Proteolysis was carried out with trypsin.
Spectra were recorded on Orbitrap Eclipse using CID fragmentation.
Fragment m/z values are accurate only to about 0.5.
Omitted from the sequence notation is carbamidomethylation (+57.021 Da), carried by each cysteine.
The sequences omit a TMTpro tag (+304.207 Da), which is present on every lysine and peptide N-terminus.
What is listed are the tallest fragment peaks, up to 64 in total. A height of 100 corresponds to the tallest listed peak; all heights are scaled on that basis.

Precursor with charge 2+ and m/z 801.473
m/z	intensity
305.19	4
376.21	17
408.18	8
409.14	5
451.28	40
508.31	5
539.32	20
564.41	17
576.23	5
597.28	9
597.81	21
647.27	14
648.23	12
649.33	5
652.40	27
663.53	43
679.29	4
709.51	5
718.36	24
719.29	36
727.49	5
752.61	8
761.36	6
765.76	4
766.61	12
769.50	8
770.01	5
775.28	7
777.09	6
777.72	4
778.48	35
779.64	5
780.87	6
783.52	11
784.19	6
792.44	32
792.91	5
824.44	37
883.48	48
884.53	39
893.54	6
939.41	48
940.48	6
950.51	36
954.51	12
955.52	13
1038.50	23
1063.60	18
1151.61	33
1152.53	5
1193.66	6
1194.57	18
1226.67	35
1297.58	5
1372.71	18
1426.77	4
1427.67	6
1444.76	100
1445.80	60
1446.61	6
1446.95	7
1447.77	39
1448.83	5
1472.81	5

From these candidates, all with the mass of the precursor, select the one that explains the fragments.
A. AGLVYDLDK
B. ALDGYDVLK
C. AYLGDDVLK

Option: C; peptide: AYLGDDVLK. Matched b and y ions by option: 5 for A, 10 for B and 16 for C.

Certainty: confident
Peaks accounted for:
* 939.41 = b(6)
* 663.53 = y(3)
* 451.28 = y(1)
* 824.44 = b(5)
* 950.51 = y(6)
* 778.48 = y(4)
* 1226.67 = y(8)
* 1151.61 = b(8)
* 792.44 = precursor-18(2+)
* 652.40 = b(3)
* 1038.50 = b(7)
* 539.32 = b(2)
* 1063.60 = y(7)
* 564.41 = y(2)
* 376.21 = b(1)
* 940.48 = b(6) 13C
* 761.36 = y(4)-17
* 893.54 = y(5)
* 1152.53 = b(8) 13C
* 779.64 = y(4) 13C
* 709.51 = b(4)